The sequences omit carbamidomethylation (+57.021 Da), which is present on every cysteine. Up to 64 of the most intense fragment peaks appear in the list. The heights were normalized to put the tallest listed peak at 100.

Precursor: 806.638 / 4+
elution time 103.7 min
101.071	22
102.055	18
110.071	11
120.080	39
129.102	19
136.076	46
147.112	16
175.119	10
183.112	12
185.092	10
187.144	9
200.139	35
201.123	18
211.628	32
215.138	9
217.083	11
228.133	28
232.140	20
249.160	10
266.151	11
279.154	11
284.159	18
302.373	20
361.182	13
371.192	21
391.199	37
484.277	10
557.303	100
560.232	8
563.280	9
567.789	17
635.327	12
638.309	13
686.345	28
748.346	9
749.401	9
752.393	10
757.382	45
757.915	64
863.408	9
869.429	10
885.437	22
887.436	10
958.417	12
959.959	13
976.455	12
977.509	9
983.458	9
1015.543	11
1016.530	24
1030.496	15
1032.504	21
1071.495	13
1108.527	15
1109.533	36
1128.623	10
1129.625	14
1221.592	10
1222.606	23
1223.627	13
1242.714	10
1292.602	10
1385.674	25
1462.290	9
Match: SDTQQSEVTLSEPSVLSSTSQFQAEPVEGR
Confidence: 90%
Could also be: none in contention
PTMs: none; Chemical formula: C134H215N37O55; Monoisotopic mass: 3222.5164 Da; Explained intensity: 36%; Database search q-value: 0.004; Neutral mass: 3222.523 Da; Order taken from the database: S1-Q5, S6-E12, P13-Q21, P26-V27
Peaks accounted for: 101.071 Q immonium, 102.055 E immonium, 120.080 F immonium, 175.119 y1, 232.140 y2, 266.151 int PSV-H2O, 279.154 y5++, 284.159 int PSV, 361.182 y3, 484.277 int PSVLS, 557.303 y5, 560.232 b5, 686.345 y6, 757.382 y7, 885.437 y8, 958.417 b9-H2O, 959.959 y18++, 1032.504 y9, 1071.495 b10-H2O

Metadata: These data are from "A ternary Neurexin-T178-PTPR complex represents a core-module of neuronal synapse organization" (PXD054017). Organisms in this study: Mus musculus and Rattus norvegicus. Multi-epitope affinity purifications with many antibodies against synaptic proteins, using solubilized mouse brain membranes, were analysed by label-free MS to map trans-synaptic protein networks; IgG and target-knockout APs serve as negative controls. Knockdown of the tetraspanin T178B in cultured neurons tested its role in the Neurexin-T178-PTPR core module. The protease used was trypsin. The data were collected using HCD fragmentation.